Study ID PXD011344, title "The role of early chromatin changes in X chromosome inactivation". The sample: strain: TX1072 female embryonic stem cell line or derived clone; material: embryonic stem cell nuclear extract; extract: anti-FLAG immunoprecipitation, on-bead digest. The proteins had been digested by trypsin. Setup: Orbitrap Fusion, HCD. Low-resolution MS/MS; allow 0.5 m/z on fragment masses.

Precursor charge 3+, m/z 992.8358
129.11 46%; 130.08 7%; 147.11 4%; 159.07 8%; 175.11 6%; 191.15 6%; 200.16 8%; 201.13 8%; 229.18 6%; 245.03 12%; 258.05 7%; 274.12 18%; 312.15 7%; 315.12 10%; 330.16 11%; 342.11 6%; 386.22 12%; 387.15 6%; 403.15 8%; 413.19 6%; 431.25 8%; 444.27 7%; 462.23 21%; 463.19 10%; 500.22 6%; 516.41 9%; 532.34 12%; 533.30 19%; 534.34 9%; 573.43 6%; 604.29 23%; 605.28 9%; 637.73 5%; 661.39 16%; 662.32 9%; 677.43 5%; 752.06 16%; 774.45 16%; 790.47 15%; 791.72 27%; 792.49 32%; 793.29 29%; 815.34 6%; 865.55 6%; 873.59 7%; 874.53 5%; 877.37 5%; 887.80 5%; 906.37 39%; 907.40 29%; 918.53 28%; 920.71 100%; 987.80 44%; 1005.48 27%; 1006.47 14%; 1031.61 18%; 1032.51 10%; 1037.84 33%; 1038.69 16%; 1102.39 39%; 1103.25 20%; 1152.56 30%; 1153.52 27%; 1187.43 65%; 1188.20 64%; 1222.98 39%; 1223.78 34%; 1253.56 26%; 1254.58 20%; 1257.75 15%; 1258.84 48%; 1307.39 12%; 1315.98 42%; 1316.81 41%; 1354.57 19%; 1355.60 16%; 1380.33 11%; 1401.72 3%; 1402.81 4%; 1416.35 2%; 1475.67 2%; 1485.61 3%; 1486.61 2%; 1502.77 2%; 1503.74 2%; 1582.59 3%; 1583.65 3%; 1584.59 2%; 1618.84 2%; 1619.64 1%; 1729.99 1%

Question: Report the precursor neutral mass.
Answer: Evaluating 3 × (m/z − 1.00728) gives 2975.486 Da.

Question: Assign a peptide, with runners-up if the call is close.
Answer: FAKDAAGLESQLQDTQELLQEETRQK (near certain)

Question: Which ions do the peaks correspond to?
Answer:
129.11: y1-18
147.11: y1
191.15: a2
330.16: b3-17
413.19: y3-18
431.25: y3
444.27: b4-18
462.23: b4
516.41: y8(2+) or b5-17
532.34: y4
533.30: b5
534.34: b5+i
604.29: b6
605.28: b6+i
661.39: y5 or b7
752.06: y12(2+)
774.45: b8
790.47: y6
873.59: y14(2+)
918.53: y7
1031.61: y8
1032.51: y8+i
1037.84: y17(2+)
1102.39: y18(2+)
1187.43: y20(2+)
1222.98: y21(2+) or b22(2+)
1315.98: y23(2+)
1401.72: y11
1485.61: y12-17
1486.61: y12-17+i
1502.77: y12
1503.74: y12+i

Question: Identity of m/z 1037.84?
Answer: m/z: 1037.84 | Ion: y17(2+) | Description: the last 17 residues (SQLQDTQELLQEETRQK), charge 2+

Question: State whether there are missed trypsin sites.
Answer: 2 in total, after K3 and R24.

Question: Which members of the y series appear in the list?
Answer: y1, y3, y4, y6, y7, y8, y11, y12, y14, y17, y18, y20 and y23.